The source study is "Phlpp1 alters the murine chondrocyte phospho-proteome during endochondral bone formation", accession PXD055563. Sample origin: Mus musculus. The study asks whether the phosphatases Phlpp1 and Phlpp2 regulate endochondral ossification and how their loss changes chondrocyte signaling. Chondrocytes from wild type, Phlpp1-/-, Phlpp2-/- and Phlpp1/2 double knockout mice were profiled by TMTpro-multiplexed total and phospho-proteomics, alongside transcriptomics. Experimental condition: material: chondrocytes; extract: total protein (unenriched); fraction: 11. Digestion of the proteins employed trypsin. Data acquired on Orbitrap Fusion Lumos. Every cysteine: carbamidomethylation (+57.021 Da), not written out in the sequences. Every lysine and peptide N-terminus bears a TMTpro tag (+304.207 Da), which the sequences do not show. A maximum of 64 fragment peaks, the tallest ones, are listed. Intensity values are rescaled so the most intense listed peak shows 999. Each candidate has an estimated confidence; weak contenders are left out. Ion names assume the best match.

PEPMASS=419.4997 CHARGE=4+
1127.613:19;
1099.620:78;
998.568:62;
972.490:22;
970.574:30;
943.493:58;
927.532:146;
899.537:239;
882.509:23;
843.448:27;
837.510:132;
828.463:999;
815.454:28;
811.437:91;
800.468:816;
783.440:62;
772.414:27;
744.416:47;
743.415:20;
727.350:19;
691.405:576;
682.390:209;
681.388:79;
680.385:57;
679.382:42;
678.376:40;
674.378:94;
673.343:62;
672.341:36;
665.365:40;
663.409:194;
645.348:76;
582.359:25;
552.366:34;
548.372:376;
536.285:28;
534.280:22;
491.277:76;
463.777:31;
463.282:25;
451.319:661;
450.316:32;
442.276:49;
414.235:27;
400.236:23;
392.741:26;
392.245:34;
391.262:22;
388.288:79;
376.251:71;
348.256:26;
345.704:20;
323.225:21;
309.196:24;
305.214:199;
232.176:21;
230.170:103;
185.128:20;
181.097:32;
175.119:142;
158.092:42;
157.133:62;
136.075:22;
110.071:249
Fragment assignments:
451.319	y(1)
548.372	y(2)
691.405	b(3)
828.463	b(4)
927.532	b(5)
998.568	b(6)
1127.613	b(7)
674.378	b(3)-NH3
811.437	b(4)-NH3
491.277	b(6)-NH3 2+
663.409	a(3)
800.468	a(4)
899.537	a(5)
970.574	a(6)
1099.620	a(7)
110.071	Imm-H
305.214	whole tag
Peptide call: RTEHVAEPK
ID confidence: 99%
Other contenders: none
PTMs: only the fixed ones | Matched intensity: 69% | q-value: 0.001 | From protein: Protein MGARP (Mgarp, Q8VI64) | Protein positions: 74-82 | Protein's organism: Mus musculus